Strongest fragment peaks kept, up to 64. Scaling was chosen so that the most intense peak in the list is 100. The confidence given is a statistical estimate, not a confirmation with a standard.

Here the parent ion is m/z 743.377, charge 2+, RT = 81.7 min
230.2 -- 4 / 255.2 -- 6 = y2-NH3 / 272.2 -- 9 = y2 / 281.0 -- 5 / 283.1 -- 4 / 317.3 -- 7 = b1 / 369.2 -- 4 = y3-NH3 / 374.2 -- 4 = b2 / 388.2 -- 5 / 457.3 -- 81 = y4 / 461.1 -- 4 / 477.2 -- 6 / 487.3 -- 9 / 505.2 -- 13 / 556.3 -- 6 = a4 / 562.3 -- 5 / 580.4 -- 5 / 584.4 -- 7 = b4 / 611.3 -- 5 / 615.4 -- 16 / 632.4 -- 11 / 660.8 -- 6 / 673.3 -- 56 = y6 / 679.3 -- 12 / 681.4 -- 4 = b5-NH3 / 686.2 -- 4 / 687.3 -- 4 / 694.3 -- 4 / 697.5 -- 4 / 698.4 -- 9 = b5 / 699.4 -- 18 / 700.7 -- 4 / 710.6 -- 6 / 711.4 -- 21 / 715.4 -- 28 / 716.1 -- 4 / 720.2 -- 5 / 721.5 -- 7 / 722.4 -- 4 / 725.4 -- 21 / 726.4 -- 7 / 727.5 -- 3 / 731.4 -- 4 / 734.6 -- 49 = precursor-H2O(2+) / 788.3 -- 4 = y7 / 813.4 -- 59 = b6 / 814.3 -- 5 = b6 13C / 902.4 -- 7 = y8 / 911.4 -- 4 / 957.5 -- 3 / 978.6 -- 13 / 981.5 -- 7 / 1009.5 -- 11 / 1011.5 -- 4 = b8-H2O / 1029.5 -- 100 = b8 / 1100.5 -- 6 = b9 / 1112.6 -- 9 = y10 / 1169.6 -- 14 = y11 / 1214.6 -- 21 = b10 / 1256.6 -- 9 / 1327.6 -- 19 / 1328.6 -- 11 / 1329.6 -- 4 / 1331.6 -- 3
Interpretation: (tmt)-SGPINDTDANPR, 99%
PTMs: a TMT 6/10/11-plex tag on the N-terminus
Matched intensity: 58%
Backbone bonds with an ion: 8 of 11
Source protein: Caspase-7 (Casp7, A6JI19)
Species: Rattus norvegicus
Measured neutral mass: 1484.739 Da
Specificity: one end was not made by the enzyme

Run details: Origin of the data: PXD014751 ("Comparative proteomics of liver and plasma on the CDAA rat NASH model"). The sample was prepared from Rattus norvegicus. Sample conditions: strain: Han Wistar (RjHan:WI); time: 12 weeks on diet; diet: CDAA and CSAA animals mixed in one TMT plex. For digestion, trypsin was used. The instrument was Orbitrap Fusion Lumos, and the fragmentation method was CID. Fragment tolerance: 0.5 m/z.